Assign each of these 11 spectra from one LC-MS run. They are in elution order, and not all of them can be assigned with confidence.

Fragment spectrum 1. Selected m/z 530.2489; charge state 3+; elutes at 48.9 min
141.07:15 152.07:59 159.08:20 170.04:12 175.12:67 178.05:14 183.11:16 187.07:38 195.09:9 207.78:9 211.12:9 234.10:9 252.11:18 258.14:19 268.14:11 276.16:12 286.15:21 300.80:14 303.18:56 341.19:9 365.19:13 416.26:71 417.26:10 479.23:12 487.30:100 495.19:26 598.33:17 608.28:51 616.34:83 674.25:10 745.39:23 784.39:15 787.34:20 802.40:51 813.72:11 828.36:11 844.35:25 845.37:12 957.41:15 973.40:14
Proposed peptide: unassigned

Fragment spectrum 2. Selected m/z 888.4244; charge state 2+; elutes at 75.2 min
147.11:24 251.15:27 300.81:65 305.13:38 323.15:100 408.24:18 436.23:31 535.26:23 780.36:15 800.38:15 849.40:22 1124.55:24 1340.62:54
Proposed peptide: GQHLSEQFSQVN(deam)C(cam)LK (0.85)
Source protein: Glutathione S-transferase theta-2 (Gstt2, P30713) | Order not shown by the fragments: G1-H3, S5-E6, F8-V11, N12-L14
Annotated peaks:
- 147.11: y1
- 251.15: int. HL
- 305.13: b3-H2O
- 323.15: b3
- 408.24: a4
- 436.23: b4
- 535.26: y4
- 780.36: b7
- 1124.55: y9
- 1340.62: y11

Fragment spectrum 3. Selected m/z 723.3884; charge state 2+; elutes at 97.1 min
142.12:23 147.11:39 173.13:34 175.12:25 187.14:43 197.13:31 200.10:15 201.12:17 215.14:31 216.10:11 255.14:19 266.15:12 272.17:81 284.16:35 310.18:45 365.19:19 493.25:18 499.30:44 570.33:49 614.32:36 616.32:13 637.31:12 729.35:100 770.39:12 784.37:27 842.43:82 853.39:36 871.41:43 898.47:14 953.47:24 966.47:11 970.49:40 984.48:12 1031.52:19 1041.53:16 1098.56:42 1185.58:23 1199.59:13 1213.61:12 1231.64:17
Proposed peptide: LTSIDKW(diox)FLYK (0.85)
Source protein: Carbamoyl-phosphate synthase [ammonia], mitochondrial (Cps1, P07756) | Order not shown by the fragments: L1-T2, S3-I4, D5-W7, F8-L9
Annotated peaks:
- 147.11: y1
- 187.14: a2
- 197.13: b2-H2O
- 215.14: b2
- 284.16: b3-H2O
- 310.18: y2
- 570.33: y4
- 616.32: y9^2+
- 1031.52: y7
- 1213.61: y9-H2O
- 1231.64: y9

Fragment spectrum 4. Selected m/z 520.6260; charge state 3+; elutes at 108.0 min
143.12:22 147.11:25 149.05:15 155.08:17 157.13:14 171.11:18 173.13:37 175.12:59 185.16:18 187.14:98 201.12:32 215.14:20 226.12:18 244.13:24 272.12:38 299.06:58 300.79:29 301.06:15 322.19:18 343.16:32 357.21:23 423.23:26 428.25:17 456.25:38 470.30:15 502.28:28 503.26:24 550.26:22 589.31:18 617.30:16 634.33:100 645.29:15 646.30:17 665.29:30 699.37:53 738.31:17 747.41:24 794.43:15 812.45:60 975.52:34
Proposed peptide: GDVALKDIINPTFR as its M+1 isotope (0.99)
Source protein: Di-N-acetylchitobiase (Ctbs, Q01460) | Order not shown by the fragments: G1-V3, N10-P11
Annotated peaks:
- 143.12: int. VA-CO
- 171.11: int. VA
- 175.12: y1
- 244.13: a3
- 272.12: b3
- 322.19: y2
- 343.16: b4
- 357.21: int. LKD
- 423.23: y3
- 456.25: b5
- 470.30: int. LKDI
- 502.28: y4-H2O
- 503.26: y4-NH3
- 617.30: y5-NH3
- 634.33: y5
- 699.37: b7
- 747.41: y6
- 794.43: b8-H2O
- 812.45: b8
- 975.52: y8

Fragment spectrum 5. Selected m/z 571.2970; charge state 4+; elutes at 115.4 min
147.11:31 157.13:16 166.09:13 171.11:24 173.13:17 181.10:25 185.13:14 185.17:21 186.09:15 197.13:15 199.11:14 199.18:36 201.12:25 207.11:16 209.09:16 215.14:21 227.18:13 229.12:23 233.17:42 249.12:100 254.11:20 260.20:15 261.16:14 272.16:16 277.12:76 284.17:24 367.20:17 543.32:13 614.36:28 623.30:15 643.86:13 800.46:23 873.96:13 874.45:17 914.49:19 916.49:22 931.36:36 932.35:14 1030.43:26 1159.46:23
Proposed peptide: unknown

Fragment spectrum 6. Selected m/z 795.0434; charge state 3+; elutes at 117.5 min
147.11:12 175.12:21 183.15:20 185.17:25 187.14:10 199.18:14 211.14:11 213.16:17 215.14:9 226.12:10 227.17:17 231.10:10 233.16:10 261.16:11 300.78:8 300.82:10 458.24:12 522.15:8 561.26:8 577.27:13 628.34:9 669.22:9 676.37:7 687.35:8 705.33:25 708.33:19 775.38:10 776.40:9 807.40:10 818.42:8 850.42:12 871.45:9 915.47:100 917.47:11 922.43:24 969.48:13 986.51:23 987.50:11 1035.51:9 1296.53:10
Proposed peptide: LVATDGAFSM(ox)DGDVAPLQEIC(cam)R as its M+2 isotope (0.90)
Source protein: Glycine C-acetyltransferase (Gcat, A0A0G2K2Q2) | Order not shown by the fragments: L1-V2, A3-A7, F8-D13, E19-C21
Annotated peaks:
- 175.12: y1
- 183.15: int. PL-CO
- 185.17: a2
- 211.14: int. PL
- 213.16: b2
- 458.24: y7^2+
- 577.27: y4
- 628.34: b7
- 705.33: y5
- 818.42: y6
- 915.47: y7
- 969.48: y8-NH3
- 986.51: y8
- 1296.53: b13

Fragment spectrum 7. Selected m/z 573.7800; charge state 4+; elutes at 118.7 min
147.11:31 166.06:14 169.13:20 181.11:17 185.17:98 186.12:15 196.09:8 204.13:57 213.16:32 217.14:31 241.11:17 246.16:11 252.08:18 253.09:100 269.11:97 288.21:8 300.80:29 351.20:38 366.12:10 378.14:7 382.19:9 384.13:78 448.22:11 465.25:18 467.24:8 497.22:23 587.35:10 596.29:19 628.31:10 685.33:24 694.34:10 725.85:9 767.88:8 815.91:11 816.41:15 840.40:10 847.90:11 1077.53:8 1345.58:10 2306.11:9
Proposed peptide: VIMHDPFAM(ox)RPFFGYNFGK as its M+2 isotope (0.90); alternatively VIMHDPFAMRP(ox)FFGYNFGK as its M+2 isotope (0.05)
Source protein: Phosphoenolpyruvate carboxykinase, cytosolic [GTP] (Pck1, P07379) | Order not shown by the fragments: V1-I2, M3-D5, P6-F7, A8-F13
Annotated peaks under the best match:
- 147.11: y1
- 185.17: a2
- 186.12: y2-H2O
- 204.13: y2
- 213.16: b2
- 351.20: y3
- 382.19: int. IMH
- 384.13: int. MHD
- 448.22: y4-NH3
- 465.25: y4
- 497.22: int. IMHD
- 596.29: b5
- 628.31: y5
- 685.33: y6
- 725.85: y12^2+
- 815.91: y14-CH4SO^2+
- 816.41: y14-CH4SO^2+ M+1
- 840.40: b7
- 847.90: y14^2+

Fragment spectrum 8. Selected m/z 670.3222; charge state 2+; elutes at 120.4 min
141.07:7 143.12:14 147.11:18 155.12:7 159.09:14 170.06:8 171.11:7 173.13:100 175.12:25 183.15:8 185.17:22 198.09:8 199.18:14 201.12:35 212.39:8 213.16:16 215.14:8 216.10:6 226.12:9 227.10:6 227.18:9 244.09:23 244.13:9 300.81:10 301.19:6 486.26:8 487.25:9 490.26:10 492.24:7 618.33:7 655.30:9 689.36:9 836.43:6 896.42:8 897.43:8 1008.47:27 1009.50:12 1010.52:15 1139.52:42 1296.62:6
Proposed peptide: TVMGDFAQFVD(-h2o)K (0.90)
Source protein: Albumin (Alb, P02770) | Order not shown by the fragments: T1-V2, G4-D5, F9-V10
Annotated peaks:
- 147.11: y1
- 173.13: a2
- 201.12: b2
- 226.12: y2-H2O
- 227.10: y2-NH3
- 244.13: y2
- 490.26: y4
- 618.33: y5
- 689.36: y6
- 836.43: y7
- 1008.47: y9
- 1139.52: y10

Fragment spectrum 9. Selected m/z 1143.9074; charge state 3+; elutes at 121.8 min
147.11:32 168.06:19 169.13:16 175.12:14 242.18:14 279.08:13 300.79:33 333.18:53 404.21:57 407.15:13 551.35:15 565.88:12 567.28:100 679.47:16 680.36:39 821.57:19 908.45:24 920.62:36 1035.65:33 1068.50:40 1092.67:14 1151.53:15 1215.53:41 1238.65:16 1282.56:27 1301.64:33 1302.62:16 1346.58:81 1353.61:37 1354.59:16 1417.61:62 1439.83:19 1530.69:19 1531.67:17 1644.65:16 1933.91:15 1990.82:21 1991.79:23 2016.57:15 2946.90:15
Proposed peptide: IKKPVIAAVN(deam)GYALGGGC(cam)ELAMM(ox)C(cam)DIIYAGEK (0.85)
Source protein: Enoyl-CoA hydratase, mitochondrial (Echs1, P14604) | Order not shown by the fragments: I1-K2, K3-I6, Y12-L14, G15-E19, C24-I26, G30-E31
Annotated peaks:
- 147.11: y1
- 242.18: b2
- 279.08: int. MM(ox)
- 333.18: y3
- 404.21: y4
- 407.15: int. N(deam)GYA
- 551.35: int. PVIAAV
- 567.28: y5
- 679.47: b6
- 680.36: y6
- 821.57: b8
- 920.62: b9
- 1035.65: b10
- 1068.50: y9
- 1092.67: b11
- 1151.53: y10-CH4SO
- 1215.53: y10
- 1346.58: y11
- 1353.61: y12-CH4SO
- 1417.61: y12
- 1530.69: y13
- 1990.82: y18

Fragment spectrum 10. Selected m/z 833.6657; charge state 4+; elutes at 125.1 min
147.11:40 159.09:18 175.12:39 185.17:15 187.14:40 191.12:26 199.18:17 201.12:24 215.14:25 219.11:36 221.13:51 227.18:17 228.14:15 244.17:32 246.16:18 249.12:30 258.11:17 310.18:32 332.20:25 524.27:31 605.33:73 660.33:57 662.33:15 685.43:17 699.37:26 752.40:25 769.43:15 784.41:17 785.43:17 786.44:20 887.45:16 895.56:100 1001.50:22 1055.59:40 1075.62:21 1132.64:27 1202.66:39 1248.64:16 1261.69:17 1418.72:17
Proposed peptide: TLQTLEIDLDSM(ox)KNQNIN(deam)LENNLGEVEAR (0.15); alternatively TLQTLEIDLDSM(ox)KNQN(deam)INLENNLGEVEAR (0.15); alternatively TLQTLEIDLDSM(ox)KN(deam)QNINLENNLGEVEAR (0.10); alternatively TLQTLEIDLDSM(ox)KNQNINLENNLGEVEAR as its M+1 isotope (0.10)
Annotated peaks under the best match:
- 175.12: y1
- 187.14: a2
- 215.14: b2
- 246.16: y2
- 660.33: y6
- 887.45: y8
- 1001.50: y9

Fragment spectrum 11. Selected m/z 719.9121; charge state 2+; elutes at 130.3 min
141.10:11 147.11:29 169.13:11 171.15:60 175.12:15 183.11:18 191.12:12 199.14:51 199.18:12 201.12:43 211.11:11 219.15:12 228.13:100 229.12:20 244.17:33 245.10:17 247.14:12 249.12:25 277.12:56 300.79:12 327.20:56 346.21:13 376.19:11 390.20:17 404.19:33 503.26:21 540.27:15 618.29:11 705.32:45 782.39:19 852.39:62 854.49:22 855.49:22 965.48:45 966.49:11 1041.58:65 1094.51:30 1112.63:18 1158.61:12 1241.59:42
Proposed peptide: LNVAPVS(fo)DIIEIK (0.35)
Annotated peaks:
- 147.11: y1
- 211.11: b2-NH3
- 228.13: b2
- 327.20: b3
- 540.27: int. PVS(fo)DI
- 1041.58: y9
- 1112.63: y10

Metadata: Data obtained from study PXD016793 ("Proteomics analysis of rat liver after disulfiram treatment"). Species sampled: Rattus norvegicus. Digest: trypsin. Fragmentation was carried out by HCD, with Q Exactive as the instrument.